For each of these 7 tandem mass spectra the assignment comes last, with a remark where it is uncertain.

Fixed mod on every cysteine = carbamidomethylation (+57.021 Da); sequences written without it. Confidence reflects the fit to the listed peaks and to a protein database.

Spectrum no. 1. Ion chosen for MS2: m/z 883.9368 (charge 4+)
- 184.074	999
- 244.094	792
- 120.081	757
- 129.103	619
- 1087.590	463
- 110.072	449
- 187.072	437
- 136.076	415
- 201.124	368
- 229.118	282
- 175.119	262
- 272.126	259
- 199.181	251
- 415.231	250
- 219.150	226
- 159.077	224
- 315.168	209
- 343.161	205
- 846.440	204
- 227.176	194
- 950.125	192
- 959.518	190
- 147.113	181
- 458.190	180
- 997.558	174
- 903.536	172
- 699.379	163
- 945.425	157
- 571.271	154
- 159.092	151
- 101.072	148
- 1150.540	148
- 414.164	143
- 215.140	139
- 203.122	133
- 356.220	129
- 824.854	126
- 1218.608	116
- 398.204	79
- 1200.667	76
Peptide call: no reliable match

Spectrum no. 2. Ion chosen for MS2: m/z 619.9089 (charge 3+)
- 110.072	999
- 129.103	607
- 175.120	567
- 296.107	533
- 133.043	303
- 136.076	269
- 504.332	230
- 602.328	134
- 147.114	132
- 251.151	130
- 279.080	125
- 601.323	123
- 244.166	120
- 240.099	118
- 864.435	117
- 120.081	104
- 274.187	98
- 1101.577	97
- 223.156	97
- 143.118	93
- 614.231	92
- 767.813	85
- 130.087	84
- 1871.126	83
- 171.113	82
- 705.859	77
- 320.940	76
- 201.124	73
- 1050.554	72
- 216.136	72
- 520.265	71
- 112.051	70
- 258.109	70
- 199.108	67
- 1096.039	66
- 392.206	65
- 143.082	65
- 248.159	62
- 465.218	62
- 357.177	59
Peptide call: none found

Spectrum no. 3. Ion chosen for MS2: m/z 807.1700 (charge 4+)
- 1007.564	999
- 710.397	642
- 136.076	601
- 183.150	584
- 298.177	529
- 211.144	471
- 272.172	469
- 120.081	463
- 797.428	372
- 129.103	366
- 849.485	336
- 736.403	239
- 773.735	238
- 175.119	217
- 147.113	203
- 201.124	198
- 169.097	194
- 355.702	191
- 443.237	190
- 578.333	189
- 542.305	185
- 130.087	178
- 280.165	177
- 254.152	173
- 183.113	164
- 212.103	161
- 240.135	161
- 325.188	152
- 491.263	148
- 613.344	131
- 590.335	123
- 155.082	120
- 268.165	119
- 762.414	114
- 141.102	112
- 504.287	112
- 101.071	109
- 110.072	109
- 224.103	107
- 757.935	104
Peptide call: none found

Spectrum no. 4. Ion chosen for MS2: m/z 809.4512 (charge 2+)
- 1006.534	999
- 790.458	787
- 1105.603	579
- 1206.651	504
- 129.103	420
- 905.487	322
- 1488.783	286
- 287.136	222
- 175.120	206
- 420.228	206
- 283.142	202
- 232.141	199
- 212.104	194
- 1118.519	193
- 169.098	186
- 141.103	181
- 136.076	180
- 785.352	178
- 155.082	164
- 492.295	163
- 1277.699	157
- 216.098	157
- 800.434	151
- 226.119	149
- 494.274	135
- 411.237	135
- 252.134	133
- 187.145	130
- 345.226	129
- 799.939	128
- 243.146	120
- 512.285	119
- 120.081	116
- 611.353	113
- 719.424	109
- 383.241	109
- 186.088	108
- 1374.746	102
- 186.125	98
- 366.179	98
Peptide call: none found

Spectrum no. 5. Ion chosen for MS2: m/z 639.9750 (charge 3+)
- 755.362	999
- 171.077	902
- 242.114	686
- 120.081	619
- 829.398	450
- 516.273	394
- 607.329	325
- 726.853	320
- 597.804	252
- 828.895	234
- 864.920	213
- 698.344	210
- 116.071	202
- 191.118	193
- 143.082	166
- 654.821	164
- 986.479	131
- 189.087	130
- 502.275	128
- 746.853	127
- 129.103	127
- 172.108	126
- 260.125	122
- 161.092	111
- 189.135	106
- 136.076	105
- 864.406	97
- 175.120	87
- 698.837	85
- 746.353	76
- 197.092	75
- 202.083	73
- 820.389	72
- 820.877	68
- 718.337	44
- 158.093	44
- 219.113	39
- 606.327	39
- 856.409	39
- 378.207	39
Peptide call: DHRGGDLHRNSHHHSR
Estimated confidence: moderate, 75%
What each peak is: 158.093 [y(1)-NH3]; 175.120 [y(1)]; 260.125 [y(4)-NH3²⁺]; 698.344 [y(11)²⁺]; 718.337 [y(12)-NH3²⁺]; 726.853 [y(12)²⁺]; 746.353 [y(13)-H2O²⁺]; 746.853 [y(13)-NH3²⁺]; 755.362 [y(13)²⁺]; 828.895 [b(14)²⁺]; 829.398 [b(14)²⁺+i]; 856.409 [y(7)-H2O]

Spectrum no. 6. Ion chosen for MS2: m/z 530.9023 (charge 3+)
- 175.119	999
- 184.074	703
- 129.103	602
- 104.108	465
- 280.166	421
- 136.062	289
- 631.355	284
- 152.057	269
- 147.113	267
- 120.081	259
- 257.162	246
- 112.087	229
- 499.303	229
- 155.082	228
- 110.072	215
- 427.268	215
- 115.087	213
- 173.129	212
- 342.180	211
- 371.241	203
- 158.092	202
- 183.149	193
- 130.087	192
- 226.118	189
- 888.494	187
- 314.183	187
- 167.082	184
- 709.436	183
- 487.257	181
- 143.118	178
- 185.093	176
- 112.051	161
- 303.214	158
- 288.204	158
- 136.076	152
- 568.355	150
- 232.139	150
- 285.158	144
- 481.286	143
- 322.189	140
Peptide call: no reliable match

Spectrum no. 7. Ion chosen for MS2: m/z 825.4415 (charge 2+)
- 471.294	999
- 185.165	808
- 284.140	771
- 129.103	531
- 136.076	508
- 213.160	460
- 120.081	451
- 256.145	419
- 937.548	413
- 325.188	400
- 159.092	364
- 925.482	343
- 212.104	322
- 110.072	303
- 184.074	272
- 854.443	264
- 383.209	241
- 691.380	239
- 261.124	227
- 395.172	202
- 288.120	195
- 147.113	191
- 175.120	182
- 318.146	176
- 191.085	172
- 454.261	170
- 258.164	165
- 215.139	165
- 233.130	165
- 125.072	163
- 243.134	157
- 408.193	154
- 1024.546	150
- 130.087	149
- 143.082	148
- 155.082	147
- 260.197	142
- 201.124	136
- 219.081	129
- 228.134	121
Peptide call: no confident match

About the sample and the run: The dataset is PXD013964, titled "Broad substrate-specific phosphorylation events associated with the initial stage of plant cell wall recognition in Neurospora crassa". The sample comes from Neurospora crassa. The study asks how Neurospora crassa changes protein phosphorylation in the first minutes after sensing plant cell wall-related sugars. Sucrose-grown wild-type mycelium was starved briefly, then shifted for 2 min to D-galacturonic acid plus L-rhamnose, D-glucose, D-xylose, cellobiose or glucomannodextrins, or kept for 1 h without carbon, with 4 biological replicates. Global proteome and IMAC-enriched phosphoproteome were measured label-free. Proteins were subjected to digestion with trypsin. Measurements were performed with Q Exactive as the instrument.